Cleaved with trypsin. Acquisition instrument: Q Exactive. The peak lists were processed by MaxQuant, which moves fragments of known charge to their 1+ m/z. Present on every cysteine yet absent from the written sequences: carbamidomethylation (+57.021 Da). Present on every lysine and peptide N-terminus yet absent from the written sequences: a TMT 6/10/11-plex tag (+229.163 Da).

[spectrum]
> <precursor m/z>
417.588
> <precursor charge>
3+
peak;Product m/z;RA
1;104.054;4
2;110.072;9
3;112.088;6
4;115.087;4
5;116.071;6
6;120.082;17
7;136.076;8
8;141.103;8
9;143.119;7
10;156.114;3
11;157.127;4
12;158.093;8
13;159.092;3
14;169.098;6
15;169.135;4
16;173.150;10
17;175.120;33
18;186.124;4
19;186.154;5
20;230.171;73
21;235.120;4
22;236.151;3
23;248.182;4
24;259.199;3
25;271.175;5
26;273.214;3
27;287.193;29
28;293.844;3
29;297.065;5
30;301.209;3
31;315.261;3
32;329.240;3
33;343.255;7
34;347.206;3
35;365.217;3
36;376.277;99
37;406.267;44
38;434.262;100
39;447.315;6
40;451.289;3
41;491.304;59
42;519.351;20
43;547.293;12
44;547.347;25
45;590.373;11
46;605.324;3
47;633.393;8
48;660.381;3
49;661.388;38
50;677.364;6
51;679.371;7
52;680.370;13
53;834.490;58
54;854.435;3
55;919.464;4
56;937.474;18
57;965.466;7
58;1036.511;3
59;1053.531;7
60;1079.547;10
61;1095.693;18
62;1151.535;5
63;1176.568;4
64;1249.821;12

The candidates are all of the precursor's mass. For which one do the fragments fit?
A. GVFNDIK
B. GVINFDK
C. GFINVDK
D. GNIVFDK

Choice C, GFINVDK. Series b and y, matched ions: 2 for A, 3 for B, 7 for C and 3 for D.

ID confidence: 0.99
What each peak is:
| m/z | ion |
|---|---|
| 376.277 | y1 |
| 491.304 | y2 |
| 590.373 | y3 |
| 287.193 | b1 |
| 434.262 | b2 |
| 547.347 | b3 |
| 661.388 | b4 |
| 259.199 | a1 |
| 406.267 | a2 |
| 519.351 | a3 |
| 633.393 | a4 |
| 120.082 | immonium F |
| 230.171 | whole tag |